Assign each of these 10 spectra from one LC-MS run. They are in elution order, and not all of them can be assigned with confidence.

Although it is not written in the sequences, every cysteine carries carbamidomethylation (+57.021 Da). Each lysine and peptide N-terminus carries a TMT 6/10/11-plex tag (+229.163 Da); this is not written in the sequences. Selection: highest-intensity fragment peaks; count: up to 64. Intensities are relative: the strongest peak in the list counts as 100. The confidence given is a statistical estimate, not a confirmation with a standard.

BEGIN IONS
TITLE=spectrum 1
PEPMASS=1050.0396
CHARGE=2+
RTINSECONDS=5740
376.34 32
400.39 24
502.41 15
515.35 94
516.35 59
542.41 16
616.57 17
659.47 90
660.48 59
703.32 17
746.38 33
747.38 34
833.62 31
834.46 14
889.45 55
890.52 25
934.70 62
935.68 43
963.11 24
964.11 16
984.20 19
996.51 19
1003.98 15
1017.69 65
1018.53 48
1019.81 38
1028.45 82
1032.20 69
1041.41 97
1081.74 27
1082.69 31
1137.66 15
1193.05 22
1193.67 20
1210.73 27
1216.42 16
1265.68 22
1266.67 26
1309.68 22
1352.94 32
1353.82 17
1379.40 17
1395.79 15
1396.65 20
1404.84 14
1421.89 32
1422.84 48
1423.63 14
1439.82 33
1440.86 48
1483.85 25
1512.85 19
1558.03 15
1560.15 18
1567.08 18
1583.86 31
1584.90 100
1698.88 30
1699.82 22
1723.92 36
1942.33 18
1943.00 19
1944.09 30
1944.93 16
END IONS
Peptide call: AVDTSGEQFTSSPGEK selected as M+1
P(correct): 50%
Other possibilities: AVDTSGEQ[+0.9840]FTSSPGEK (50%)
Ions assigned (top candidate):
ion	m/z
y1	376.34
b2	400.39
b3	515.35
b4	616.57
y4	659.47
b5	703.32
y5	746.38
y6	833.62
y6 13C	834.46
b7	889.45
b7 13C	890.52
y7	934.70
y7 13C	935.68
b8	1017.69
b8 13C	1018.53
y8	1081.74
b10	1265.68
b11	1352.94
b11 13C	1353.82
y11	1395.79
b12	1439.82
y13	1583.86
y14	1698.88
y14 13C	1699.82

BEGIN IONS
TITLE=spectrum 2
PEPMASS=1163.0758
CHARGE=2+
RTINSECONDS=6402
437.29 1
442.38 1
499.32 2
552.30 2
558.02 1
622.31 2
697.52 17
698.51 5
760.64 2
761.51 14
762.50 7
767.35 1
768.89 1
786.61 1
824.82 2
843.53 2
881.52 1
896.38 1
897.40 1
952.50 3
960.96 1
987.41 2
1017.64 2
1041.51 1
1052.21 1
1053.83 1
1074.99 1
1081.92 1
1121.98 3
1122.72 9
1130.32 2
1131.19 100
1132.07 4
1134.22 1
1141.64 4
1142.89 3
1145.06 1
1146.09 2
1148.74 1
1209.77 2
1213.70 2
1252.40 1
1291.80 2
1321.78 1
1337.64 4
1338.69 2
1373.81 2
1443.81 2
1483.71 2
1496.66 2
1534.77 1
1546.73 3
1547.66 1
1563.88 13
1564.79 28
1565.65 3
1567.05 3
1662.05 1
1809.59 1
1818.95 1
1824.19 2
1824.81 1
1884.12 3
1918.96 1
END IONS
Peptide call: LVGM[+15.9949]DPEQASVANQSDYVR selected as M+1
P(correct): 90%
Elemental formula: C95[13C]4H159N26[15N]O35S | Explained intensity: 19% | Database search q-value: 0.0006 | Residues whose order the peaks leave open: L1-D5, P6-E7, Q8-V11, N13-S15, Y17-R19
Ions assigned:
ion	m/z
y3	437.29
y4	552.30
y5-NH3	622.31
b5	761.51
b5 13C	762.50
y7	881.52
y8	952.50
y12	1337.64
y12 13C	1338.69
b12	1443.81
y14-NH3	1546.73
y14-NH3 13C	1547.66
y14	1563.88

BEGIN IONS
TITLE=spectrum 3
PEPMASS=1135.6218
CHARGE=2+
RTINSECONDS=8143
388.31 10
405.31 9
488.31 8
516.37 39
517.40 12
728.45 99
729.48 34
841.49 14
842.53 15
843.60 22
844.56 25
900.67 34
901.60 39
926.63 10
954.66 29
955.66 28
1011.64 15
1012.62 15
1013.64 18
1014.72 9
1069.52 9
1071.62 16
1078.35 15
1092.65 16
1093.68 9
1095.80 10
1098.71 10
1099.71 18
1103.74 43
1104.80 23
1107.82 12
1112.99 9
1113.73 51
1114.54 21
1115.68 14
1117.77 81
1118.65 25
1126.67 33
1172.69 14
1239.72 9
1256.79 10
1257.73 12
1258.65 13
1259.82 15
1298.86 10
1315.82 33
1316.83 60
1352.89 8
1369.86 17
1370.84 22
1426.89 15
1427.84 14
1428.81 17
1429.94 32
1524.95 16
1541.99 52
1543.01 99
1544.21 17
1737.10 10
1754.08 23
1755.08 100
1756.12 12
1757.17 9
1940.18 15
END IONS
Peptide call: TGQPDLLGSGTLGPGATATLGR selected as M+1
P(correct): 99%
Elemental formula: C94[13C]4H166N27[15N]O33 | Explained intensity: 39% | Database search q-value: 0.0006 | Residues whose order the peaks leave open: T1-G2, P4-D5, G10-T11, P14-T17, A18-R22
Ions assigned:
ion	m/z
b2	388.31
a3	488.31
b3	516.37
y5	517.40
b5	728.45
b5 13C	729.48
b6	841.49
y9	843.60
y10	900.67
a7	926.63
b7	954.66
b8	1011.64
y11	1013.64
y11 13C	1014.72
b9	1098.71
b11-NH3	1239.72
b11	1256.79
y14	1258.65
y15-NH3	1298.86
y15	1315.82
b12-NH3	1352.89
b12	1369.86
b13	1426.89
b13 13C	1427.84
y16	1428.81
y17-NH3	1524.95
y17	1541.99
y19-NH3	1737.10
y19	1754.08

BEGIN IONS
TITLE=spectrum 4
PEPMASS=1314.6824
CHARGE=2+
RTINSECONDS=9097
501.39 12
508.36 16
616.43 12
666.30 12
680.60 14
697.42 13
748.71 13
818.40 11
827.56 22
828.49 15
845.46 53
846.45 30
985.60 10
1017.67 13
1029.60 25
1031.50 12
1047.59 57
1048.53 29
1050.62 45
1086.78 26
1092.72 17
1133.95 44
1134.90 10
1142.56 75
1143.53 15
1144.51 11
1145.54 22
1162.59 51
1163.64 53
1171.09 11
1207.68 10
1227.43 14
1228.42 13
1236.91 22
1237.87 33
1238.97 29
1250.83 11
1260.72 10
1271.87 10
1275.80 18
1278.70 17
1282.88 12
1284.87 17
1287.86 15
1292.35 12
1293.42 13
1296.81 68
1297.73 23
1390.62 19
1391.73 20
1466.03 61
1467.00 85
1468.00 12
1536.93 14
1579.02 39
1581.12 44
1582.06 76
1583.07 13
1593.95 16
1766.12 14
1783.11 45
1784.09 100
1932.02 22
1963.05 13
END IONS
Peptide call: DRDNDSDDVESNLLLPAGIALR selected as M+1
P(correct): 85%
Other possibilities: another sequence or form (15%)
Elemental formula: C107[13C]4H184N31[15N]O41 | Explained intensity: 41% | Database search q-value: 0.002 | Residues whose order the peaks leave open: N4-D5, S6-D7, V9-E10, S11-L15, P16-L21
Ions assigned:
ion	m/z
b2	501.39
b3	616.43
y7-NH3	680.60
y7	697.42
b5-H2O	827.56
b5	845.46
b5 13C	846.45
b7-H2O	1029.60
b7	1047.59
b7 13C	1048.53
y21²⁺	1142.56
b8-NH3	1145.54
b8	1162.59
b21²⁺	1227.43
y12	1237.87
y12 13C	1238.97
b10	1390.62
b10 13C	1391.73
y14	1466.03
y15	1581.12
y17-NH3	1766.12
y17	1783.11

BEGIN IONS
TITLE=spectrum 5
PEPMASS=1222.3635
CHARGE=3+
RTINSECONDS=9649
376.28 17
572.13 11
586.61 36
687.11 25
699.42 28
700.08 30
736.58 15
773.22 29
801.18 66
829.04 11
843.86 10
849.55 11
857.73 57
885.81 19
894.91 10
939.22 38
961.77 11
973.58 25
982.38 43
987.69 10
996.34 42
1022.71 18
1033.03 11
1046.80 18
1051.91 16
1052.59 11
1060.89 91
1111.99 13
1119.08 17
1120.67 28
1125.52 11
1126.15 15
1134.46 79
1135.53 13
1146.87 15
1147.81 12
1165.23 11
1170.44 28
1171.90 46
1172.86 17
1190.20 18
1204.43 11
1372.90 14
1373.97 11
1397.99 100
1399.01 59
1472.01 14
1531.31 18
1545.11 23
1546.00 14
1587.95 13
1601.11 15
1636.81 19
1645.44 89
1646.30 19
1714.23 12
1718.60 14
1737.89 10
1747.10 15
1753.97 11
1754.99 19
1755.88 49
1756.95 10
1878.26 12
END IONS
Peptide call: NALKQETEVELYN[+0.9840]EFPEPIKLDK
P(correct): 85%
Other possibilities: another sequence or form (15%)
Elemental formula: C156[13C]16H274N32[15N]4O50 | Error: +7.2 ppm | Explained intensity: 64% | Residues whose order the peaks leave open: N1-L3, Q5-E6, T7-E8, P16-E17, P18-I19
Ions assigned:
ion	m/z
y1	376.28
b6²⁺	572.13
y6²⁺	586.61
b8²⁺	687.11
b9²⁺	736.58
y9²⁺	773.22
b10²⁺	801.18
b11²⁺	857.73
b4	885.81
b12²⁺	939.22
y4	961.77
b13-H2O²⁺	987.69
b13²⁺	996.34
y13²⁺	1033.03
y20³⁺	1046.80
b14²⁺	1060.89
b15²⁺	1134.46
y6	1171.90
y6 13C	1172.86
b8	1372.90
b8 13C	1373.97
y8	1397.99
y8 13C	1399.01
b9	1472.01
b20²⁺	1531.31
y9	1545.11
y9 13C	1546.00
b21²⁺	1587.95
b10	1601.11
b22²⁺	1645.44
b11	1714.23

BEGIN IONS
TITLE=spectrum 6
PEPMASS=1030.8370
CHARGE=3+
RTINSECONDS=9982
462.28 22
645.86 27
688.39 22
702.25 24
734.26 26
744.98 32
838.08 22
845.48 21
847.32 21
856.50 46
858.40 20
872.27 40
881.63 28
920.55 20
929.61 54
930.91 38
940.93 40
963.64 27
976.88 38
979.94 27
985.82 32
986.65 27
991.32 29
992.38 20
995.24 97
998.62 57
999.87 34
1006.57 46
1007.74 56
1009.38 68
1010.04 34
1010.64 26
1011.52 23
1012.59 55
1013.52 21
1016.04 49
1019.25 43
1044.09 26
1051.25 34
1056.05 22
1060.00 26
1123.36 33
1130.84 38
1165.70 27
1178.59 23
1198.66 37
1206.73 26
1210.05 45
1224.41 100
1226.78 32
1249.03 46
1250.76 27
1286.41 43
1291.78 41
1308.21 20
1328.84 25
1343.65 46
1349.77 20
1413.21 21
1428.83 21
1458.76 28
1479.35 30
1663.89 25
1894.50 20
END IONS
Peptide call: YNLCIIPIGGGTSVSYGLM[+15.9949]CPADETR selected as M+1
P(correct): 60%
Other possibilities: another sequence or form (40%)
Ions assigned:
ion	m/z
y6	688.39
b14²⁺	838.08
b15²⁺	881.63
b17²⁺	991.32
y8	995.24
b6	1006.57
y10	1165.70
b8-H2O	1198.66

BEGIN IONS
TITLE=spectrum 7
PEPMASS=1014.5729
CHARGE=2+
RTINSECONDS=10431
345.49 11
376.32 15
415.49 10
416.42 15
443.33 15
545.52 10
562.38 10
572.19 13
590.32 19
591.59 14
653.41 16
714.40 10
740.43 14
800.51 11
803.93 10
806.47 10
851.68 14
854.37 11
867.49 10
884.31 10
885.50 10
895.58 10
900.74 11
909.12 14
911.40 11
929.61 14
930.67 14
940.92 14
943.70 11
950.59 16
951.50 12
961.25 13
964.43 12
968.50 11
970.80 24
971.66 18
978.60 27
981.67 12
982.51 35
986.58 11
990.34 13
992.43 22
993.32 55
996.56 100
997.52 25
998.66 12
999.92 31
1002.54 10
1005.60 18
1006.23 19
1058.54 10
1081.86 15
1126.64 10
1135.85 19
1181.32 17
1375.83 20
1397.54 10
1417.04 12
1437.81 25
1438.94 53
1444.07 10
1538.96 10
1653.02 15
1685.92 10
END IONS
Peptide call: NVFPLEQAFVYNK selected as M+1
P(correct): 45%
Other possibilities: NVFPLEQ[+0.9840]AFVYNK (20%); another sequence or form (35%)
Ions assigned (top candidate):
ion	m/z
y1	376.32
b2	443.33
a3	562.38
b3	590.32
y3	653.41
b5	800.51
b6	929.61
y10	1437.81

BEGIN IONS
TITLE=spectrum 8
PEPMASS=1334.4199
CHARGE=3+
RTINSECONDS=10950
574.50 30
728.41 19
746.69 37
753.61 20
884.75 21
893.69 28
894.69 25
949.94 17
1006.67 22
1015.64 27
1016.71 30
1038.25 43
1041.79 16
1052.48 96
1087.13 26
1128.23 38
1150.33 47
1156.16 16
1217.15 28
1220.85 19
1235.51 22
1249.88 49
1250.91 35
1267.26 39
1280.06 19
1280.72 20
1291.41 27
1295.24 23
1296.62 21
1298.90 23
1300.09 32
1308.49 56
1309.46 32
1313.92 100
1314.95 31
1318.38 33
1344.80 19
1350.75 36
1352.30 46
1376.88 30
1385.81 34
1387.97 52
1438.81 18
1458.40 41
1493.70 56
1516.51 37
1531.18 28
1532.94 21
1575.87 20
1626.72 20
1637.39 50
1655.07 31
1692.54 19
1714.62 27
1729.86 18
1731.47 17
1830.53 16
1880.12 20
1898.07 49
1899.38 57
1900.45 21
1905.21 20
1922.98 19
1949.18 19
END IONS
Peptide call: LAGAWASEAYTPQGLKPVSTEAPPIIFATPTK selected as M+1
P(correct): 65%
Other possibilities: LAGAWASEAYTPQ[+0.9840]GLKPVSTEAPPIIFATPTK (35%)
Ions assigned (top candidate):
ion	m/z
y3	574.50
b5	728.41
y5	746.69
y6	893.69
y16²⁺	949.94
y7	1006.67
b8	1015.64
b16²⁺	1052.48
y17²⁺	1128.23
b18²⁺	1150.33
b20-H2O²⁺	1235.51
b10	1249.88
b10 13C	1250.91
y10	1313.92
y10 13C	1314.95
b11	1350.75
y24²⁺	1493.70
b13	1575.87
y27²⁺	1637.39
y28²⁺	1729.86
y16-H2O	1880.12
y16	1898.07

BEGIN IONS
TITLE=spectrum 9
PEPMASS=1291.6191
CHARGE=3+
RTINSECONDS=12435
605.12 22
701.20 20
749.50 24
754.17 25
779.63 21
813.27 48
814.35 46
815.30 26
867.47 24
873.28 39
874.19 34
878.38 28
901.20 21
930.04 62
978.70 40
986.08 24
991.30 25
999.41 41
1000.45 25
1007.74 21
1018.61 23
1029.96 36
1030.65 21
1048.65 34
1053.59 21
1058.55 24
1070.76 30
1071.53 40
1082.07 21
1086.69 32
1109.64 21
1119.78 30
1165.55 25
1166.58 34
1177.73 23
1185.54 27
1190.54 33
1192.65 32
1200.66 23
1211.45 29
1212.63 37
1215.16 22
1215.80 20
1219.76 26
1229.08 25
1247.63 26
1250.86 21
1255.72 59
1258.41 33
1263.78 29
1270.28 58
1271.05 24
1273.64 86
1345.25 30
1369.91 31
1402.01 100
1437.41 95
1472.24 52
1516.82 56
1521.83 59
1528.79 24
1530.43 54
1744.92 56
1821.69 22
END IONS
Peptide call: GVTEHYGISIDDIDLISANMENALASVGGFCCGR selected as M+2
P(correct): 60%
Other possibilities: GVTEHYGISIDDIDLISANMEN[+0.9840]ALASVGGFCCGR selected as M+1 (20%); GVTEHYGISIDDIDLISAN[+0.9840]MENALASVGGFCCGR selected as M+1 (5%)
Ions assigned (top candidate):
ion	m/z
y14²⁺	749.50
y7	813.27
b14²⁺	873.28
b16²⁺	986.08
y9	999.41
y9 13C	1000.45
y19²⁺	1007.74
b17²⁺	1029.96
b8	1086.69
y11-H2O	1165.55
b12	1516.82
b14	1744.92

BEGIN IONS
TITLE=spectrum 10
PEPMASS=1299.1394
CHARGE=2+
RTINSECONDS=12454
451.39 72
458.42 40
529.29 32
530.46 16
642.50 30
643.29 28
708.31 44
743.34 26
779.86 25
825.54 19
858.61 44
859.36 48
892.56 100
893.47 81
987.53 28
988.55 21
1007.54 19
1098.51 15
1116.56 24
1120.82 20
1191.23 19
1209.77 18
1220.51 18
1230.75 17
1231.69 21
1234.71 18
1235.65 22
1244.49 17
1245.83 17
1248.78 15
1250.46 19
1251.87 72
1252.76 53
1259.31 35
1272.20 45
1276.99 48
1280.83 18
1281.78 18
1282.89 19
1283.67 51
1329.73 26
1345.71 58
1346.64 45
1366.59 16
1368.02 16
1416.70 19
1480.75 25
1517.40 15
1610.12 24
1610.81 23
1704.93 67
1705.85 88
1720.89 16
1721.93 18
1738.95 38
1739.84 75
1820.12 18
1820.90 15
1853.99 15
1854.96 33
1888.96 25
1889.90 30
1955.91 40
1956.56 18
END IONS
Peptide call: LDAITDEENDMLDLAFGLTDR selected as M+1
P(correct): 98%
Elemental formula: C108[13C]4H179N26[15N]O41S | Explained intensity: 51% | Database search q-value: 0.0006 | Residues whose order the peaks leave open: L1-D2, L14-A15, F16-R21
Ions assigned:
ion	m/z
b2	458.42
b3	529.29
b4	642.50
y6	708.31
b5	743.34
b6	858.61
y8	892.56
b7	987.53
b7 13C	988.55
y9	1007.54
b8-H2O	1098.51
b8	1116.56
y10	1120.82
b9	1230.75
y11-NH3	1234.71
y11	1251.87
y11 13C	1252.76
b10	1345.71
b10 13C	1346.64
y12	1366.59
y13	1480.75
b13	1704.93
b13 13C	1705.85
y15-H2O	1720.89
y15-H2O 13C	1721.93
y15	1738.95
y16	1853.99
b15	1888.96
b15 13C	1889.90

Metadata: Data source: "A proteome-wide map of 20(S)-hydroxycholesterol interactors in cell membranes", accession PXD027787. Sample source (organism): Mus musculus. Recorded for this sample: strain: NIH3T3; material: cell lysate; extract: biotinylated 20(S)-hydroxycholesterol probe pulldown; method: TMT10plex labelling, real-time search. Proteins were proteolysed with trypsin. The experiment used CID for fragmentation. Fragment m/z values are accurate only to about 0.5.